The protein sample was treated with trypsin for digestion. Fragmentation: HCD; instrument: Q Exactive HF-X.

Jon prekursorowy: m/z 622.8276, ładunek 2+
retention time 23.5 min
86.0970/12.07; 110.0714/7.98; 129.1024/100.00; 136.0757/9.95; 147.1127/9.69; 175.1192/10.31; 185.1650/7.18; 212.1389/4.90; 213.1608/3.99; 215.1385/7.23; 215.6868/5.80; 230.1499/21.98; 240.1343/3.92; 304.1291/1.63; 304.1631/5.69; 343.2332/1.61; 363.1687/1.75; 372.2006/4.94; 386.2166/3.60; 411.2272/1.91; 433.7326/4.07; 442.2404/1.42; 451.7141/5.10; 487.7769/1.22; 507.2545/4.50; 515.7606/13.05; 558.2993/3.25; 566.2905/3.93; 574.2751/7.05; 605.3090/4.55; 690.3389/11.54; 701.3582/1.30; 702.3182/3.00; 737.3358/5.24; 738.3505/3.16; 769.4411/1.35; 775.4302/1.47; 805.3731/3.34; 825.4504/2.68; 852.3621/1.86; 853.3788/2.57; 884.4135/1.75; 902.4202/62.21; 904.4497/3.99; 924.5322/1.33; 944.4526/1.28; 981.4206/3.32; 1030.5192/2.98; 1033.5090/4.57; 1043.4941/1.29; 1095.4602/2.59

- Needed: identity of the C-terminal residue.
  Arginine, symbol R.

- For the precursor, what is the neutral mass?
  M = (m/z − 1.00728) × 2 = 1243.641 Da.

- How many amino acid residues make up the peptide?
  Peptide length = 11 residues.

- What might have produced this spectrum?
  ITKPDGTVEER [99%]

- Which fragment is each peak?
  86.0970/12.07 [imm L/I]; 110.0714/7.98 [?]; 129.1024/100.00 [?]; 136.0757/9.95 [?]; 147.1127/9.69 [?]; 175.1192/10.31 [y1]; 185.1650/7.18 [?]; 212.1389/4.90 [?]; 213.1608/3.99 [?]; 215.1385/7.23 [b2]; 215.6868/5.80 [?]; 230.1499/21.98 [?]; 240.1343/3.92 [?]; 304.1291/1.63 [?]; 304.1631/5.69 [y2]; 343.2332/1.61 [b3]; 363.1687/1.75 [?]; 372.2006/4.94 [?]; 386.2166/3.60 [?]; 411.2272/1.91 [?]; 433.7326/4.07 [?]; 442.2404/1.42 [?]; 451.7141/5.10 [y8 2+]; 487.7769/1.22 [?]; 507.2545/4.50 [y9-NH3 2+]; 515.7606/13.05 [y9 2+]; 558.2993/3.25 [?]; 566.2905/3.93 [y10 2+]; 574.2751/7.05 [?]; 605.3090/4.55 [?]; 690.3389/11.54 [y6]; 701.3582/1.30 [?]; 702.3182/3.00 [?]; 737.3358/5.24 [?]; 738.3505/3.16 [?]; 769.4411/1.35 [?]; 775.4302/1.47 [?]; 805.3731/3.34 [y7]; 825.4504/2.68 [?]; 852.3621/1.86 [?]; 853.3788/2.57 [?]; 884.4135/1.75 [y8-H2O]; 902.4202/62.21 [y8]; 904.4497/3.99 [?]; 924.5322/1.33 [?]; 944.4526/1.28 [?]; 981.4206/3.32 [?]; 1030.5192/2.98 [y9]; 1033.5090/4.57 [?]; 1043.4941/1.29 [?]; 1095.4602/2.59 [?]

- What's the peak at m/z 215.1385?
  The annotation at m/z 215.1385 is b2, which stands for the first 2 residues (IT), charge 1+.